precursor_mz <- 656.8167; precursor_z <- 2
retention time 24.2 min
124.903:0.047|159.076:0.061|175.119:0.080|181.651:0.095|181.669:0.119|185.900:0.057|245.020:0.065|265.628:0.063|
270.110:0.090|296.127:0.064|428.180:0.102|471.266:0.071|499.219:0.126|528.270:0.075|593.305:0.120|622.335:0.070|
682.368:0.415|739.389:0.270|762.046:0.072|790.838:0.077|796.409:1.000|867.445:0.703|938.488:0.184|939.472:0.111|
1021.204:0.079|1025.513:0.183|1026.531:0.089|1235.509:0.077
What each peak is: 175.119 -> y1 +R, 471.266 -> y4 +PAQ, 682.368 -> y7 +PGG, 739.389 -> y8 +G, 796.409 -> y9 +G, 867.445 -> y10 +A, 938.488 -> y11 +A, 1025.513 -> y12 +S, 159.076 -> b2 +GT, 270.110 -> b3-H2O, 428.180 -> b5-H2O, 499.219 -> b6-H2O
Best hit: GTESAAGGPGGPAQR
Confidence in the match: 99%
Other candidates: none in contention
Modifications: none
Elemental formula: C52H85N19O21
Theoretical neutral mass: 1311.6167 Da
Precursor error: +1.6 ppm
Matched intensity: 72%
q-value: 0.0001
Source protein: Conserved protein (Rv2510c, I6Y0X6)
Protein positions: 2-16
Organism: Mycobacterium tuberculosis

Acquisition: The biological source of the sample is Mycobacterium tuberculosis H37Rv. Protein digestion was performed with trypsin. Acquisition instrument: Orbitrap Eclipse.